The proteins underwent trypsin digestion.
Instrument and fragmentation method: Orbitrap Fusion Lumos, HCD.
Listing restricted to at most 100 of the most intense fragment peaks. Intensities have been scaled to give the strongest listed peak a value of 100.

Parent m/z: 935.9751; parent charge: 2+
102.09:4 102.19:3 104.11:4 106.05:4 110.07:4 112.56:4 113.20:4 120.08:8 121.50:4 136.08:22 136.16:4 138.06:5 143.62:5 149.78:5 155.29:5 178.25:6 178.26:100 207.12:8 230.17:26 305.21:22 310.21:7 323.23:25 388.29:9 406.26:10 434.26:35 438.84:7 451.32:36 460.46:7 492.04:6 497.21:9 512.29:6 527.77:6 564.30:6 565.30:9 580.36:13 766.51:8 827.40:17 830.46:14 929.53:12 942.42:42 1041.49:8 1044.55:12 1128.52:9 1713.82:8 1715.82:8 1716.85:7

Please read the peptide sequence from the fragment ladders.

Precursor record: m/z 935.9751 | charge 2+ | neutral mass 1869.936 Da.

y ladder, read from the C-terminal end, beginning with water plus a proton (19.018):
y1 451.32: +432.30 = K(+304.21)
y2 580.36: +129.04 = E
y4 830.46: +250.10 = a gap (could be S + Y, in either order)
y5 929.53: +99.07 = V
y6 1044.55: +115.02 = D
From the end of the y ladder to the whole peptide (MH+): 826.39 = an unassigned stretch

b-ion series, N-terminus onward, starting at 1.007 (a proton):
b1 434.26: +433.25 = E with the terminal +304.21
b2 565.30: +131.04 = M
b4 827.40: +262.10 = a gap (could be D + F, or M + M, in either order)
b5 942.42: +115.02 = D
b6 1041.49: +99.07 = V
b7 1128.52: +87.03 = S
Beyond the last b ion, up to the whole peptide (MH+, less water): 724.41 = an unassigned stretch

Joining the ladders at b 1128.52 and y 580.36: 163.07 = Y

The steps fix [TMTpro]-EM<262.10>DVSYEK[TMTpro], where a mass stands for residues that they leave open.

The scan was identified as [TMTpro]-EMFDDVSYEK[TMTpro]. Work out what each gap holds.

262.10: FD, 262.095 by calculation
Total: 1869.932 Da calculated, 1869.936 Da from the precursor.

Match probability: 0.99
Labelled peaks: imm(F) = 120.08 | imm(Y) = 136.08 | intact tag = 305.21 | a1 = 406.26 | b1 = 434.26 | y1 = 451.32 | b2 = 565.30 | y2 = 580.36 | b4 = 827.40 | y4 = 830.46 | y5 = 929.53 | b5 = 942.42 | b6 = 1041.49 | y6 = 1044.55 | b7 = 1128.52